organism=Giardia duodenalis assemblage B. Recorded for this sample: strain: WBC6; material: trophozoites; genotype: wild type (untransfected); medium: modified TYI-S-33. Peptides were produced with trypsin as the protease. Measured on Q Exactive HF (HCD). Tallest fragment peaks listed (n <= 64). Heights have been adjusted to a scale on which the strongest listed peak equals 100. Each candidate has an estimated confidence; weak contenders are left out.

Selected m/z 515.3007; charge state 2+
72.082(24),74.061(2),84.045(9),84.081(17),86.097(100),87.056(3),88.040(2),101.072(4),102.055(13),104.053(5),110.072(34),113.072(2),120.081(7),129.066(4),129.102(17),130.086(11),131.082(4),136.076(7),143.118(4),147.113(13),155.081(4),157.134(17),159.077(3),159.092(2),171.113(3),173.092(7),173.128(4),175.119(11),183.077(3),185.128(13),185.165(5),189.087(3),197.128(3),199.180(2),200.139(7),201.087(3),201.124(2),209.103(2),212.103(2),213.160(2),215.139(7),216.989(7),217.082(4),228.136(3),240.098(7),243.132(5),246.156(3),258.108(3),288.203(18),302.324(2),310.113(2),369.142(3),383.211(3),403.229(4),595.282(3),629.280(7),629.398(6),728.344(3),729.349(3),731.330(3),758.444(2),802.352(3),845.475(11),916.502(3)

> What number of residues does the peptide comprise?
It has 9 residues.

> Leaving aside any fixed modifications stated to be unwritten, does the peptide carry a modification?
No, nothing to report.

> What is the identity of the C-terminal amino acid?
Arginine [R].

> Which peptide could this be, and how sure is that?
LASEIIDLR - confident, 99%

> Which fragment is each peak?
ion	m/z
y1	175.119
y2	288.203
y3	403.229
y5	629.398
y6	758.444
y7	845.475
y8	916.502
b2	185.128
a2	157.134
Imm-E-H2O	84.045
Imm-L/I	86.097
Imm-D	88.040
Imm-E	102.055